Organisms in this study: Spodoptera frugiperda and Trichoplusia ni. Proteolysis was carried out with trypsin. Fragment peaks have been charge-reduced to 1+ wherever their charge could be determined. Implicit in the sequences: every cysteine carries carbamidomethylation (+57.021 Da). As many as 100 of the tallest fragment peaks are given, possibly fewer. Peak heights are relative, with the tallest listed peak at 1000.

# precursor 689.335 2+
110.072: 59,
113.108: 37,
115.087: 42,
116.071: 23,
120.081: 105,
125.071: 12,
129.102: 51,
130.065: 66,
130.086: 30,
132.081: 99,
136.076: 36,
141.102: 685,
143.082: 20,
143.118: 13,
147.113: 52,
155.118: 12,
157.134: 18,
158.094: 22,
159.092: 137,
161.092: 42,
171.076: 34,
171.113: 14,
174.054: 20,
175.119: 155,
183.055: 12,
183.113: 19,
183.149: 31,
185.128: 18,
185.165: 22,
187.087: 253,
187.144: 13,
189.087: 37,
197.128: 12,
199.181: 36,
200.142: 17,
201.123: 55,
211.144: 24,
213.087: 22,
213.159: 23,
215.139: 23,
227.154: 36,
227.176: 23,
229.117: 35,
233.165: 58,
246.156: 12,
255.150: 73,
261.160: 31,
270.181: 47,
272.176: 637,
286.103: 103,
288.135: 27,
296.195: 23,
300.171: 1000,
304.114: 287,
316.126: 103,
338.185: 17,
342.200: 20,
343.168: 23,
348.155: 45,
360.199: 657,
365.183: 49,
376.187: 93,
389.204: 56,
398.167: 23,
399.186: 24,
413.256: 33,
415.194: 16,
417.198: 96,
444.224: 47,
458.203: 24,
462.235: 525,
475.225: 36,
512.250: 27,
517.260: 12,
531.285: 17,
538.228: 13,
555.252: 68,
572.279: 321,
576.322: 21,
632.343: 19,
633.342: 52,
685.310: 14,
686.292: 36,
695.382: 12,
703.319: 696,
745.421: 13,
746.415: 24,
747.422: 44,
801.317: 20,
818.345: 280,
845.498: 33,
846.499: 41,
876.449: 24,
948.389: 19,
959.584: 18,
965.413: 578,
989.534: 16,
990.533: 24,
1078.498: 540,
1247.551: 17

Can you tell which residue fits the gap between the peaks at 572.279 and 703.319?
Gap of 131.040 observed, consistent with residue mass 131.040 for methionine (M).

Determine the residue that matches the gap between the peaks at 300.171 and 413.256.
A residue mass of 113.084, that of leucine or isoleucine (L/I), matches the observed gap of 113.085.

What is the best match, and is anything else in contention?
LWIFDMPDGGAR 0.99

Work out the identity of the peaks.
imm. F 120.081, y_1-NH3 158.094, imm. W 159.092, y_1 175.119, internal PD 213.087, internal IF-CO 233.165, y_2 246.156, internal IF 261.160, a_2 272.176, b_2 300.171, y_4-NH3 343.168, y_4 360.199, internal IFD 376.187, internal PDGGA 398.167, b_3 413.256, y_5-NH3 458.203, y_5 475.225, y_6-NH3 555.252, y_6 572.279, y_7-H2O 685.310, y_7-NH3 686.292, y_7 703.319, y_8-NH3 801.317, y_8 818.345, y_9-NH3 948.389, y_9 965.413, y_10 1078.498, y_11-NH3 1247.551